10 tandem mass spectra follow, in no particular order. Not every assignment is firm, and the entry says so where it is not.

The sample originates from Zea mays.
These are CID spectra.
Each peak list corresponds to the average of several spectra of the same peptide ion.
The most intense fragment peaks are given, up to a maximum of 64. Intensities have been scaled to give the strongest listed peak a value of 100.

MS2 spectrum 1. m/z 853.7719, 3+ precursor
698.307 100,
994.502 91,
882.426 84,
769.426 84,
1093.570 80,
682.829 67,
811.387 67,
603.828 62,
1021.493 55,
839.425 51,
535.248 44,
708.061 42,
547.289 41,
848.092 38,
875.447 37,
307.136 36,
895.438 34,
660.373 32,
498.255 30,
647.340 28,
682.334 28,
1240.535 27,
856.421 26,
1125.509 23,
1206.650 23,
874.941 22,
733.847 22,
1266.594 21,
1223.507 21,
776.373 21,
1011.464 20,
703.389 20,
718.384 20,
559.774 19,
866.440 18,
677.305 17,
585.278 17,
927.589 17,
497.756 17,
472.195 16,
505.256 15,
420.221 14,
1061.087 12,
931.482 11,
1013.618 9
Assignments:
y2: 307.14
y3: 420.22
y4: 535.25
y5: 698.31
y6: 811.39
y7: 882.43
y8: 1011.46
y9: 1125.51
y10: 1240.54
y11++: 677.31
y12++: 733.85
b8: 895.44
b9: 994.50
b9++: 497.76
b10: 1093.57
b10++: 547.29
b11: 1206.65
b11++: 603.83
b12++: 660.37
b15++: 839.43
b16++: 874.94
b17++: 931.48
y10-NH3: 1223.51
p-NH3+++: 848.09
int(LDNE): 472.20
int(IYDI): 505.26
b16++ M+1: 875.45
Matches:
- SLIEHTDVVVLLDNEAIYDIC[+57.0215]K (confident)

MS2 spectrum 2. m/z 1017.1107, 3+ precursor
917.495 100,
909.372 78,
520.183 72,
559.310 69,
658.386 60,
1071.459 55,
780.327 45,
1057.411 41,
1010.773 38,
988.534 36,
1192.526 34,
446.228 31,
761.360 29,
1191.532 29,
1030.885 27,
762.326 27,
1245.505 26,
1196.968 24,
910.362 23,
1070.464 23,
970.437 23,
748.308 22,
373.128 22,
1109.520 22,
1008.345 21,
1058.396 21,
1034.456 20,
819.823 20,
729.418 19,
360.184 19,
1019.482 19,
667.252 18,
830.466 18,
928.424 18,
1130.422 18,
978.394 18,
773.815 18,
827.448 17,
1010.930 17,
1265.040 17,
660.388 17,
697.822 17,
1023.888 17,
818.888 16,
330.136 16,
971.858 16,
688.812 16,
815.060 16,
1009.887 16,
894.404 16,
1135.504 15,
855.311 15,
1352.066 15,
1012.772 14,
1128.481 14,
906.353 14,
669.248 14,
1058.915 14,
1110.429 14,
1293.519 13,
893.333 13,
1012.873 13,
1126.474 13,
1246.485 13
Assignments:
y4: 446.23
y5: 559.31
y6: 658.39
y7: 729.42
y8: 830.47
y9: 917.50
y10: 988.53
y15++: 761.36
y16++: 818.89
y22++: 1135.50
b5: 520.18
b6: 667.25
b7: 780.33
b8: 909.37
y3-NH3: 330.14
y14-NH3++: 688.81
y22-H2O++: 1126.47
b4-H2O: 373.13
b7-H2O: 762.33
b9-H2O: 978.39
b8 M+1: 910.36
Matches:
- STDSEFLESDSSQN[+0.9840]QC[+57.0215]GSTASTAVLVGDR (leaning)
- STDSEFLESDSSQ[+0.9840]NQC[+57.0215]GSTASTAVLVGDR (doubtful)
- STDSEFLESDSSQNQ[+0.9840]C[+57.0215]GSTASTAVLVGDR (doubtful)
The site of the modification is ambiguous.

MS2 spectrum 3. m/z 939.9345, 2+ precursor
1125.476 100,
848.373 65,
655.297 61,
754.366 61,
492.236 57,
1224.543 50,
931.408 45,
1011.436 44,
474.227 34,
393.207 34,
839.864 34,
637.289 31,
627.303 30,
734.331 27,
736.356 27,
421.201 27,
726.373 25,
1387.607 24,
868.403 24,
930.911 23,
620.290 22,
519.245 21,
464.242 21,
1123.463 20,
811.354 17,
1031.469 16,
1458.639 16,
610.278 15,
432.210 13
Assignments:
y4: 432.21
y5: 519.25
y6: 620.29
y7: 734.33
y8: 848.37
y9: 1011.44
y10: 1125.48
y11: 1224.54
y12: 1387.61
y13: 1458.64
y14++: 811.35
y15++: 839.86
b4: 421.20
b5: 492.24
b6: 655.30
b7: 754.37
b8: 868.40
b9: 1031.47
b5-H2O: 474.23
b6-H2O: 637.29
b7-H2O: 736.36
a4: 393.21
a5: 464.24
a6: 627.30
a7: 726.37
p-H2O++: 930.91
p-NH3++: 931.41
Matches:
- SLGYAYVNYNNTSDAAR (confident)

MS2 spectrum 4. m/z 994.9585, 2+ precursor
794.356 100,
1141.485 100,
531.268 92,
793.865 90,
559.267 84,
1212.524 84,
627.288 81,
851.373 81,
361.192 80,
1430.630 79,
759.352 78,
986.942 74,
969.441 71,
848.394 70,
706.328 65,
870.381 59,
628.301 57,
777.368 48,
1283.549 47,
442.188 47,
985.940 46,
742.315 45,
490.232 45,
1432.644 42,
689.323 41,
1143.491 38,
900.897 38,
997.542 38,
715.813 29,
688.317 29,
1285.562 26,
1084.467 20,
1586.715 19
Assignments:
y2: 361.19
y3: 490.23
y4: 627.29
y5: 742.32
y6: 870.38
y7: 969.44
y8: 1084.47
y9: 1141.49
y10: 1212.52
y11: 1283.55
y12: 1430.63
y12++: 715.81
y14: 1586.72
y14++: 793.87
y15++: 851.37
y16++: 900.90
b6: 559.27
b7: 706.33
b8: 777.37
b9: 848.39
b5-H2O: 442.19
b7-H2O: 688.32
b8-H2O: 759.35
a6: 531.27
p-H2O++: 985.94
y4 M+1: 628.30
y14++ M+1: 794.36
Matches:
- TSVDGVFAAGDVQDHEWR (confident)

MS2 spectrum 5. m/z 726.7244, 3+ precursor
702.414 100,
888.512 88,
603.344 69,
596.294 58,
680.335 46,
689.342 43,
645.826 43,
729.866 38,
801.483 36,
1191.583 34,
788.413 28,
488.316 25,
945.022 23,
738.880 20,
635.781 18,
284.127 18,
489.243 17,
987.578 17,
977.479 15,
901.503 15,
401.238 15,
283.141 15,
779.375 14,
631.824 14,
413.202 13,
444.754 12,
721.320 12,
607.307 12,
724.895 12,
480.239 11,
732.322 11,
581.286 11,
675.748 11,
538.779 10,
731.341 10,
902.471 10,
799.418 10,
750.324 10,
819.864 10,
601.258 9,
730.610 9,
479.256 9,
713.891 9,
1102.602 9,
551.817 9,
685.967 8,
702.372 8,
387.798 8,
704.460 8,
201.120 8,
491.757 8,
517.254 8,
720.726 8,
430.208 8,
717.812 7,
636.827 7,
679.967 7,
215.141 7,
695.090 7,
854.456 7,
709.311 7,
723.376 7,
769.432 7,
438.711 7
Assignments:
y4: 488.32
y5: 603.34
y6: 702.41
y7: 801.48
y7++: 401.24
y8: 888.51
y8++: 444.75
y9: 987.58
y10: 1102.60
y10++: 551.82
y16++: 901.50
y17++: 945.02
b7: 779.38
b8++: 438.71
b9: 977.48
b9++: 489.24
b10++: 538.78
b11: 1191.58
b11++: 596.29
b12++: 645.83
b13++: 689.34
b14++: 738.88
b15++: 788.41
b17++: 902.47
b8-NH3++: 430.21
b9-H2O++: 480.24
b12-H2O++: 636.83
b14-H2O++: 729.87
p-H2O+++: 720.73
int(TV): 201.12
int(LT): 215.14
int(PTVD): 413.20
Matches:
- TGMSFRVPTVDVSVVDLTVR (confident)

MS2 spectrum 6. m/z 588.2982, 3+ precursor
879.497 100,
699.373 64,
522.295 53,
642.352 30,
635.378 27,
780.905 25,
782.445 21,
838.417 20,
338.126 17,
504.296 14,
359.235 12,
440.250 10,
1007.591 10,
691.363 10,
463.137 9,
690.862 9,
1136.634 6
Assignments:
y3: 359.24
y4: 522.30
y5: 635.38
y6: 782.45
y7: 879.50
y7++: 440.25
y8: 1007.59
y8++: 504.30
y9: 1136.63
y10++: 642.35
y11++: 699.37
y12++: 780.91
y13++: 838.42
y11-NH3++: 690.86
b4-NH3: 463.14
a3: 338.13
y11-NH3++ M+1: 691.36
Matches:
- SN[+0.9840]YNFEKPFLYLAR (confident)

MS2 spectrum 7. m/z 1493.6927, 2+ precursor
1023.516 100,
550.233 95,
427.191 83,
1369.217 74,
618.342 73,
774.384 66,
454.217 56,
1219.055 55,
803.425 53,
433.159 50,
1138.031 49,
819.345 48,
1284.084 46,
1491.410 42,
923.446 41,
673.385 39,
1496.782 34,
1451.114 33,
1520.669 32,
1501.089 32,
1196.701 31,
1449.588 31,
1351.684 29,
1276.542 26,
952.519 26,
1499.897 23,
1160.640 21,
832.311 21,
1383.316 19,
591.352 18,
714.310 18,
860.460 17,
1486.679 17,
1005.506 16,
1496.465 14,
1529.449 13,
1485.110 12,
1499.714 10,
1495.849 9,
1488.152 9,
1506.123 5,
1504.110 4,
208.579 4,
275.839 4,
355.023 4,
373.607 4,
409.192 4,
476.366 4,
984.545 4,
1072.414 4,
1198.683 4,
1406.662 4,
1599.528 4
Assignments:
y6: 803.43
y10: 1276.54
y12: 1520.67
y20++: 1219.06
b5: 550.23
b8: 923.45
b12: 1351.68
Matches:
- SFVSEYPIVSIEDPFDQDDWVHYAK (fairly confident)

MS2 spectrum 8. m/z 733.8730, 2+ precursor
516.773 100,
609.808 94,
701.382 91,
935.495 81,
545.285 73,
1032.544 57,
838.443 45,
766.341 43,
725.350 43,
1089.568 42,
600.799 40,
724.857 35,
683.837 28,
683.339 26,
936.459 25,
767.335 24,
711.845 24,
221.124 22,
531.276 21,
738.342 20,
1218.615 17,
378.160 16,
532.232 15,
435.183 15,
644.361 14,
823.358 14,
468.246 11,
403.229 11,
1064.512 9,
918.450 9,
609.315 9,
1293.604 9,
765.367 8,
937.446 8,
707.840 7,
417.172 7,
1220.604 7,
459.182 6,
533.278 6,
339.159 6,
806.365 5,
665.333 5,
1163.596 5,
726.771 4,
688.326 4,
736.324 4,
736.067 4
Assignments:
y3: 403.23
y4: 531.28
y5: 644.36
y6: 701.38
y7: 838.44
y8: 935.50
y8++: 468.25
y9: 1032.54
y9++: 516.77
y10: 1089.57
y10++: 545.29
y11: 1218.62
y11++: 609.81
y12++: 683.34
b3: 378.16
b4: 435.18
b5: 532.23
b7: 766.34
b8: 823.36
b9: 936.46
b10: 1064.51
y11-H2O++: 600.80
b4-H2O: 417.17
b9-H2O: 918.45
a2: 221.12
a7: 738.34
p-H2O++: 724.86
p-NH3++: 725.35
int(PHGIQ): 533.28
y12++ M+1: 683.84
b7 M+1: 767.34
b9 M+1: 937.45
Matches:
- TFQ[+0.9840]GPPHGIQVER (confident)

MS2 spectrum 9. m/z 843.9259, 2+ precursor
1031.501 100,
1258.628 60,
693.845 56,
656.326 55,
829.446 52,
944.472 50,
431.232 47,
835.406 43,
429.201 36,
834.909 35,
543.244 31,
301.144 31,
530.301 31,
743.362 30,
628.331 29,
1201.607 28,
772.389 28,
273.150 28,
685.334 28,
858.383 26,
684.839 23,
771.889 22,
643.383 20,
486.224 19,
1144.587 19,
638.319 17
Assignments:
y3: 431.23
y4: 530.30
y5: 643.38
y7: 829.45
y8: 944.47
y9: 1031.50
y10: 1144.59
y11: 1201.61
y12: 1258.63
y13++: 693.85
y15++: 771.89
b4: 301.14
b5: 429.20
b6: 486.22
b7: 543.24
b8: 656.33
b9: 743.36
b10: 858.38
y13-H2O++: 684.84
y13-NH3++: 685.33
b8-H2O: 638.32
a4: 273.15
a8: 628.33
p-H2O++: 834.91
p-NH3++: 835.41
y15++ M+1: 772.39
Matches:
- SGGVQGGISN[+0.9840]GEIVHFK (confident)

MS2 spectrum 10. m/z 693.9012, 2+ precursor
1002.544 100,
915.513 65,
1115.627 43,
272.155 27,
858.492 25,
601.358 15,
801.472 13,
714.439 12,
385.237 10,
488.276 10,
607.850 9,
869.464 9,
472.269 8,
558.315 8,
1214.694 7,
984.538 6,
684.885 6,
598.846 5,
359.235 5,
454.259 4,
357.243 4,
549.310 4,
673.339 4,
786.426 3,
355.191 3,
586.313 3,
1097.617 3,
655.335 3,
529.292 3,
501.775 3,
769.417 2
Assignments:
y3: 359.24
y4: 488.28
y5: 601.36
y6: 714.44
y7: 801.47
y8: 858.49
y9: 915.51
y10: 1002.54
y10++: 501.78
y11: 1115.63
y11++: 558.32
y12: 1214.69
y12++: 607.85
b3: 272.16
b4: 385.24
b5: 472.27
b6: 529.29
b7: 586.31
b8: 673.34
b9: 786.43
y10-H2O: 984.54
y11-H2O: 1097.62
y11-H2O++: 549.31
y12-H2O++: 598.85
b5-H2O: 454.26
b8-H2O: 655.34
a4: 357.24
p-H2O++: 684.89
Matches:
- TAVLSGGSLIEALR (confident)